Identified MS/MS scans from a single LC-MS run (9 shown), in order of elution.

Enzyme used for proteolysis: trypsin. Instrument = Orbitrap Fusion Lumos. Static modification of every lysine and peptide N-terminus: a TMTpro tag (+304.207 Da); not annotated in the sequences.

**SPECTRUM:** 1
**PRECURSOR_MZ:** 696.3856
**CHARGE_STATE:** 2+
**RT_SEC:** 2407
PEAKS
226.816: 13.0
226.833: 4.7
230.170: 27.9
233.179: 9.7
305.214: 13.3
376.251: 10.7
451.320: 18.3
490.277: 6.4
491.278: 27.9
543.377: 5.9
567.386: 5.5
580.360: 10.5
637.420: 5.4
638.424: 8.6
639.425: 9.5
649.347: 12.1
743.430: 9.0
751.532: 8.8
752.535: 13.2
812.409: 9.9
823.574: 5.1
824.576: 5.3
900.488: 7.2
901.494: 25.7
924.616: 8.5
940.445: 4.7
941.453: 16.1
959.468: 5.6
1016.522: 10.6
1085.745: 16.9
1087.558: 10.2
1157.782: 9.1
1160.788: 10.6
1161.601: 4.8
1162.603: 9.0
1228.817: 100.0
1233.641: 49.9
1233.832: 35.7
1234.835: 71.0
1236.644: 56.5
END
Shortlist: {"ADGTYEK": "very high"}
Matched intensity: 24%
What each peak is: {"451.320": "y(1)", "580.360": "y(2)", "743.430": "y(3)", "901.494": "y(5)", "1016.522": "y(6)", "376.251": "b(1)", "491.278": "b(2)", "649.347": "b(4)", "812.409": "b(5)", "941.453": "b(6)", "305.214": "intact tag"}

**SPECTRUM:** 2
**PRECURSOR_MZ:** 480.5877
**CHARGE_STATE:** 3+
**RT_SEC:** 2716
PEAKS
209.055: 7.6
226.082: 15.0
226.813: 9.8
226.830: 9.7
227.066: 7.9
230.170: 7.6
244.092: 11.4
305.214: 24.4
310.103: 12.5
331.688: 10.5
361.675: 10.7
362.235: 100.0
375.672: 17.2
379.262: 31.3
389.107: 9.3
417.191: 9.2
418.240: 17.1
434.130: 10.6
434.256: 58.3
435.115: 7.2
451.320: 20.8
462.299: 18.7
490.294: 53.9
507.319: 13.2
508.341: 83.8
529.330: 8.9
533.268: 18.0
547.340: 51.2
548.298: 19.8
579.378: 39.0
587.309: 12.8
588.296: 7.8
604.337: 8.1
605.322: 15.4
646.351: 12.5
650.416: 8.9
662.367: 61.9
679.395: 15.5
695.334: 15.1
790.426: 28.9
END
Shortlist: {"AGDM(ox)VIDGSVR": "high"}
Matched intensity: 12%
What each peak is: {"418.240": "y(4)", "533.268": "y(5)", "646.351": "y(6)", "548.298": "b(3)", "695.334": "b(4)", "305.214": "intact tag"}

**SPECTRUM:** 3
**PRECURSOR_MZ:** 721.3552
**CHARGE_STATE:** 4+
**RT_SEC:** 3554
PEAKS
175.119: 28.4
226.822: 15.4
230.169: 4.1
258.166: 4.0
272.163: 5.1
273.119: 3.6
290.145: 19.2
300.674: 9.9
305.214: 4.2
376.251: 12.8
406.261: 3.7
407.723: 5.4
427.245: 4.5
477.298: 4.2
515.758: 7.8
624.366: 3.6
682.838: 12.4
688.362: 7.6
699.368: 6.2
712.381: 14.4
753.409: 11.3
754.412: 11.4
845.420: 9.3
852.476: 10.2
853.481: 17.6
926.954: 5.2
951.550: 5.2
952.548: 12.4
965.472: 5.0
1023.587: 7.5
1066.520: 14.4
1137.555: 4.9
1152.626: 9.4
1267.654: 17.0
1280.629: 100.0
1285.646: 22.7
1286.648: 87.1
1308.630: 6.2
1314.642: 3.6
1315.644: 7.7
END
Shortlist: {"THGVDTDYPLDHEFITGGEYRR": "high"}
Matched intensity: 17%
What each peak is: {"175.119": "y(1)", "682.838": "y(11)++", "845.420": "y(14)++", "926.954": "y(15)++", "406.261": "b(1)", "272.163": "b(2)++", "300.674": "b(3)++", "407.723": "b(5)++", "515.758": "b(7)++", "305.214": "intact tag"}
Another precursor seems to contribute: ATFEVVAEDR, charge 2, m/z 720.89; its peaks: y(2) 290.145, b(2) 477.298, b(3) 624.366, y(6) 688.362, b(4) 753.409, b(5) 852.476, b(6) 951.550

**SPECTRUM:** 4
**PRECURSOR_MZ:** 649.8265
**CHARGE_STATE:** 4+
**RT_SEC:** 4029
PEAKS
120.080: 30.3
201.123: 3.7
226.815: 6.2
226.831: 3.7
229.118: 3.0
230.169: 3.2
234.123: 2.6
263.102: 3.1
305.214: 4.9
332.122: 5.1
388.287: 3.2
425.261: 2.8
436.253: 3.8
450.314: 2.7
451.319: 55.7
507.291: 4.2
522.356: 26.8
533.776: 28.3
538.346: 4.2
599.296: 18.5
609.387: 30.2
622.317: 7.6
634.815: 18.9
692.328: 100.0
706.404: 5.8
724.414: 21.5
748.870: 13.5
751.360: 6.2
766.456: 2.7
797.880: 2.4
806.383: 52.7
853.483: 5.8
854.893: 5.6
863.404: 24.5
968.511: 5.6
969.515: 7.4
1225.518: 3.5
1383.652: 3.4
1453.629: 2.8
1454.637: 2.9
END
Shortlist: {"YRPETDMADLDNFDSAK": "very high"}
Matched intensity: 84%
What each peak is: {"451.319": "y(1)", "522.356": "y(2)", "609.387": "y(3)", "724.414": "y(4)", "533.776": "b(6)++", "599.296": "b(7)++", "634.815": "b(8)++", "1383.652": "b(9)", "692.328": "b(9)++", "748.870": "b(10)++", "806.383": "b(11)++", "863.404": "b(12)++", "706.404": "y(4)-H2O", "854.893": "b(12)-NH3++", "201.123": "internal DL-CO", "229.118": "internal DL", "263.102": "internal FD", "120.080": "F immonium", "305.214": "intact tag"}
Another precursor seems to contribute: MADENLDSVEIHLR, charge 3, m/z 649.34; its peaks: y(3) 425.261, b(2) 507.291, y(4) 538.346, b(3) 622.317, b(4) 751.360, y(6) 766.456, y(7) 853.483, y(8) 968.511

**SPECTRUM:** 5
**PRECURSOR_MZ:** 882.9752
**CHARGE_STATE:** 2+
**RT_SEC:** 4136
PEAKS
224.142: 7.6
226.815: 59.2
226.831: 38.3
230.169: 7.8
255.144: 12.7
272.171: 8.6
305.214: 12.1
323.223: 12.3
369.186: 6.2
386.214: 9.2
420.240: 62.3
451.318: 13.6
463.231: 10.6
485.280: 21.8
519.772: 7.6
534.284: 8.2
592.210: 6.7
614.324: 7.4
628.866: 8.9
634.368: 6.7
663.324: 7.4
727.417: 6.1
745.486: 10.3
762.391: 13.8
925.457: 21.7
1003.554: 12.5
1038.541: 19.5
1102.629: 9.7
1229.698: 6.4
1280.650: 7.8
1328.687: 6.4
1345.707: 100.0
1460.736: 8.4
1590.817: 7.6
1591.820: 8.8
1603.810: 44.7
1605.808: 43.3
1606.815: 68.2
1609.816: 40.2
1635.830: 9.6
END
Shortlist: {"DNEVYLIEVNPR": "very high"}
Matched intensity: 46%
What each peak is: {"272.171": "y(2)", "386.214": "y(3)", "485.280": "y(4)", "614.324": "y(5)", "1003.554": "y(8)", "1102.629": "y(9)", "1345.707": "y(11)", "420.240": "b(1)", "534.284": "b(2)", "663.324": "b(3)", "762.391": "b(4)", "925.457": "b(5)", "1038.541": "b(6)", "1590.817": "b(11)", "255.144": "y(2)-NH3", "369.186": "y(3)-NH3", "1328.687": "y(11)-NH3", "305.214": "intact tag", "1591.820": "b(11) iso1"}

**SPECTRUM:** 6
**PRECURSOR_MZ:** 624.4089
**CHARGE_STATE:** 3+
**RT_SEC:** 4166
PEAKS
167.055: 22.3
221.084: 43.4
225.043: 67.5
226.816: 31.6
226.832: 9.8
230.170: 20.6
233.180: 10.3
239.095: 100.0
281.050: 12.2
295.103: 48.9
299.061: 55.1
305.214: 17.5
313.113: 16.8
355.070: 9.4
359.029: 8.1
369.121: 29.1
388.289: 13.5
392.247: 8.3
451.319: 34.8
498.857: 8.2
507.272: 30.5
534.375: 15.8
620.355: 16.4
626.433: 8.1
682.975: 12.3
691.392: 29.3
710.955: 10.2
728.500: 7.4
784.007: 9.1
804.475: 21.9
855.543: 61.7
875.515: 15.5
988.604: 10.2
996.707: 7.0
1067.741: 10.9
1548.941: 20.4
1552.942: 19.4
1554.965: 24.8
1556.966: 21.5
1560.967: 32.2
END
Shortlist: {"SDLALALKK": "very high"}
Matched intensity: 27%
What each peak is: {"451.319": "y(1)", "996.707": "y(3)", "498.857": "y(3)++", "1067.741": "y(4)", "534.375": "y(4)++", "626.433": "y(6)++", "682.975": "y(7)++", "392.247": "b(1)", "507.272": "b(2)", "620.355": "b(3)", "691.392": "b(4)", "804.475": "b(5)", "875.515": "b(6)", "988.604": "b(7)", "710.955": "b(8)++", "305.214": "intact tag"}

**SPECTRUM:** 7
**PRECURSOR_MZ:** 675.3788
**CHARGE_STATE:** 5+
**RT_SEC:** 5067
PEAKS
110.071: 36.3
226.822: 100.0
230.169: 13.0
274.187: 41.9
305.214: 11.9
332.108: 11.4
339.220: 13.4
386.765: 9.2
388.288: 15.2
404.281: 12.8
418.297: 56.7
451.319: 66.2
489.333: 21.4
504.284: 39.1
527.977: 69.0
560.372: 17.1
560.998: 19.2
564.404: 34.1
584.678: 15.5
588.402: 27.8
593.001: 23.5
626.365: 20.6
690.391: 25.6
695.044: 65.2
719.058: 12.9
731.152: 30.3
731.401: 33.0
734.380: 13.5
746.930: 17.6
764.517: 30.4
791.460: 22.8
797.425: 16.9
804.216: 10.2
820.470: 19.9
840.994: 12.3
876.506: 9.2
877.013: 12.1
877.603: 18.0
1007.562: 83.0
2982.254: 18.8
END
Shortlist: {"VLALAALHHHVDVASEDALVPLASHLDVR": "high"}
Matched intensity: 45%
What each peak is: {"274.187": "y(2)", "797.425": "y(7)", "1007.562": "y(9)", "504.284": "y(9)++", "404.281": "b(1)", "588.402": "b(3)", "791.460": "b(12)++", "527.977": "b(12)+++", "840.994": "b(13)++", "560.998": "b(13)+++", "876.506": "b(14)++", "584.678": "b(14)+++", "695.044": "b(17)+++", "332.108": "internal SED", "110.071": "H immonium", "305.214": "intact tag", "877.013": "b(14)++ iso1"}

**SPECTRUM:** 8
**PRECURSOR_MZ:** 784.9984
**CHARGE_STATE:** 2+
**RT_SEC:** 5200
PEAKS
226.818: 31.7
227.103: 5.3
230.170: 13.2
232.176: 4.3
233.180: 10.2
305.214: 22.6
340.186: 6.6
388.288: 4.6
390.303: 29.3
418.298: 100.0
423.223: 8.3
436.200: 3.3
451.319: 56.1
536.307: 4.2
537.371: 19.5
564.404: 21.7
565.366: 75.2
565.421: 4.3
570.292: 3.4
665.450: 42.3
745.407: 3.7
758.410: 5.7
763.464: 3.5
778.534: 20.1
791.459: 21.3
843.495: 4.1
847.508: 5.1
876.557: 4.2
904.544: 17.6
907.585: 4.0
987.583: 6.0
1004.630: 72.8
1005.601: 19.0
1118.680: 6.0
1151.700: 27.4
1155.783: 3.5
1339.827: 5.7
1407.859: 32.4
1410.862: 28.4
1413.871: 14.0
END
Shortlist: {"LFPEITIK": "very high"}
Matched intensity: 75%
What each peak is: {"451.319": "y(1)", "564.404": "y(2)", "665.450": "y(3)", "778.534": "y(4)", "907.585": "y(5)", "1004.630": "y(6)", "1151.700": "y(7)", "418.298": "b(1)", "565.366": "b(2)", "791.459": "b(4)", "904.544": "b(5)", "1005.601": "b(6)", "1118.680": "b(7)", "987.583": "b(6)-H2O", "390.303": "a(1)", "537.371": "a(2)", "763.464": "a(4)", "876.557": "a(5)", "227.103": "internal PE", "340.186": "internal PEI", "305.214": "intact tag"}

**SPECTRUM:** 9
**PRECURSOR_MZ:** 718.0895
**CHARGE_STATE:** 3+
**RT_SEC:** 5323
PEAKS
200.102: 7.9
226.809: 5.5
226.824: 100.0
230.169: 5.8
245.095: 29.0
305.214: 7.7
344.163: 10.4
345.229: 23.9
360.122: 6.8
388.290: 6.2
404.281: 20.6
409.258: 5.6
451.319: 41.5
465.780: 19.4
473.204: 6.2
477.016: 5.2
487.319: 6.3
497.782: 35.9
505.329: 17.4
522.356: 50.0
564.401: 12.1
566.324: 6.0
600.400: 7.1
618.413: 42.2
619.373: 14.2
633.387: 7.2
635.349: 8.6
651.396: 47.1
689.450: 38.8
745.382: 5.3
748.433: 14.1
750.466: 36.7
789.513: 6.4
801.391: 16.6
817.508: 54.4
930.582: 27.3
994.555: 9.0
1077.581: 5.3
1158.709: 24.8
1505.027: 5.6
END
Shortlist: {"VTLAQLLDPM(ox)VEAK": "very high"}
Matched intensity: 67%
What each peak is: {"451.319": "y(1)", "522.356": "y(2)", "651.396": "y(3)", "750.466": "y(4)", "994.555": "y(6)", "497.782": "y(6)++", "404.281": "b(1)", "505.329": "b(2)", "618.413": "b(3)", "689.450": "b(4)", "817.508": "b(5)", "1158.709": "b(8)", "633.387": "y(3)-H2O", "465.780": "y(6)-CH4SO++", "487.319": "b(2)-H2O", "600.400": "b(3)-H2O", "789.513": "a(5)", "200.102": "internal AQ", "245.095": "internal PM(ox)", "344.163": "internal PM(ox)V", "360.122": "internal DPM(ox)", "473.204": "internal LDPM(ox)", "305.214": "intact tag"}